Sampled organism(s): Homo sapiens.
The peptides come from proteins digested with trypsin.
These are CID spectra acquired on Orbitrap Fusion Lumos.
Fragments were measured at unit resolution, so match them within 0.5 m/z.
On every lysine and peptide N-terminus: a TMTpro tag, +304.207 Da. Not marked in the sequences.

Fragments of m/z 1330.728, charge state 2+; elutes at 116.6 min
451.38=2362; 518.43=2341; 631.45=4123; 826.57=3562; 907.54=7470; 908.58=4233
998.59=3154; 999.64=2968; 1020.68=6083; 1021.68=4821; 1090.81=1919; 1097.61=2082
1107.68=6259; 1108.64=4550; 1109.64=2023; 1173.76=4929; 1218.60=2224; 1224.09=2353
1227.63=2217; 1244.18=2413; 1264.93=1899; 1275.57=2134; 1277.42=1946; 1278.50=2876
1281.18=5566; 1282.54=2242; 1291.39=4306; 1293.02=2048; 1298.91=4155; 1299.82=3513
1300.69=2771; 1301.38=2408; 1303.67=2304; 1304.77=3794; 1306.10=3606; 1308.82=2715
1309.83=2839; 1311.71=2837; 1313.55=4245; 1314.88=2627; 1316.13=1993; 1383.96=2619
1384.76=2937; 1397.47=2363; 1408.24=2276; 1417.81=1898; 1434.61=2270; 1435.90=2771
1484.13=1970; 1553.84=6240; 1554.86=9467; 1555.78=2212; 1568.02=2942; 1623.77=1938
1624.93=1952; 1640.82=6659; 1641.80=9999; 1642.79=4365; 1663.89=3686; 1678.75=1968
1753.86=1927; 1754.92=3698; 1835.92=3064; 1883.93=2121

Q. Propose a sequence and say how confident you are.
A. NVIFEISPTEEVGDFEVK
Match confidence: probable, 90%

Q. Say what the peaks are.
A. 451.38: y1, 518.43: b2, 631.45: b3, 826.57: y4, 907.54: b5, 908.58: b5 M+1, 998.59: y6, 1020.68: b6, 1021.68: b6 M+1, 1097.61: y7, 1107.68: b7, 1108.64: b7 M+1, 1417.81: b10-NH3, 1553.84: y11, 1623.77: y12-NH3, 1624.93: y12-NH3 M+1, 1640.82: y12, 1753.86: y13

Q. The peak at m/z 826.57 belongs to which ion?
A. The ion y4 accounts for m/z 826.57: the last 4 residues (FEVK), charge 1+.